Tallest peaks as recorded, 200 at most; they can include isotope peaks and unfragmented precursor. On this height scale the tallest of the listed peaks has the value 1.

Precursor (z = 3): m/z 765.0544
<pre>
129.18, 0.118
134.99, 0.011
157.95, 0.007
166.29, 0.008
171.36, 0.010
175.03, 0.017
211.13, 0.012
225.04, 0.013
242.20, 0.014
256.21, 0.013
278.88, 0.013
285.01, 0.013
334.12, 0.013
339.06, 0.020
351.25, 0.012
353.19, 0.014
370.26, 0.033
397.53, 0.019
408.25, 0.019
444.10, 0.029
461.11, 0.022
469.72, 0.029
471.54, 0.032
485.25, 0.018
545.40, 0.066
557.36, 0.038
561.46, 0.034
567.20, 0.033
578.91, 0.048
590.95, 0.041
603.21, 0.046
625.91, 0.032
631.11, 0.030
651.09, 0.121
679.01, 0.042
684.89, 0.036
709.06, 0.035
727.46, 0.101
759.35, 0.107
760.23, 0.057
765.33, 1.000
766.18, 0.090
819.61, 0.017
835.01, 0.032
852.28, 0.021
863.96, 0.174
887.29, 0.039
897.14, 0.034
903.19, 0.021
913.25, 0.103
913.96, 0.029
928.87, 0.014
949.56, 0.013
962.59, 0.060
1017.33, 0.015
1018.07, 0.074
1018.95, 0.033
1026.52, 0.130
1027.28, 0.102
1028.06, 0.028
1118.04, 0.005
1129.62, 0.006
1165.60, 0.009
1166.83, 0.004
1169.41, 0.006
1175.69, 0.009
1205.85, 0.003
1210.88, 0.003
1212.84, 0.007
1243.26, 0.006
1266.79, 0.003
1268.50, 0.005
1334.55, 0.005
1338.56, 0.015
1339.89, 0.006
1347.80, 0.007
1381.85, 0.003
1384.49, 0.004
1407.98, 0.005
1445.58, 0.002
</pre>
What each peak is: 175.03 y1 +R | 887.29 y8 | 1129.62 y10 +NK | 1266.79 y11 +H | 913.25 y16++ | 962.59 y17++ +V | 1026.52 y18++ +Q | 684.89 y18+++ | 727.46 y19+++ +K | 242.20 b2 +LK | 370.26 b3 +Q | 285.01 b5++ +VV | 469.72 b12+++ | 225.04 b2-NH3 | 353.19 b3-NH3 | 631.11 b11-H2O++ | 759.35 prec-H2O+++
Best candidate: LKQVVSEQDHNKGHSTQMAR (very strong, 99%)
Modified residues: none
Chemical formula: C94H157N33O32S
Precursor mass error: +0.9 ppm
Explained intensity: 21%
Backbone bonds with an ion: 9 of 19
Protein: Oxysterol-binding protein-related protein 6 (Osbpl6, Q8BXR9)
Position in protein: 428-447
Taxon: Mus musculus
Observed mass: 2292.141 Da
Order taken from the database: S6-D9, N11-K12, G13-A19

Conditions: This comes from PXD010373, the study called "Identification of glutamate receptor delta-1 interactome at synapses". Sampled organism(s): Mus musculus. The peptides come from proteins digested with trypsin. Which instrument and fragmentation? Orbitrap Fusion Lumos and HCD. Fragment tolerance: 0.5 m/z.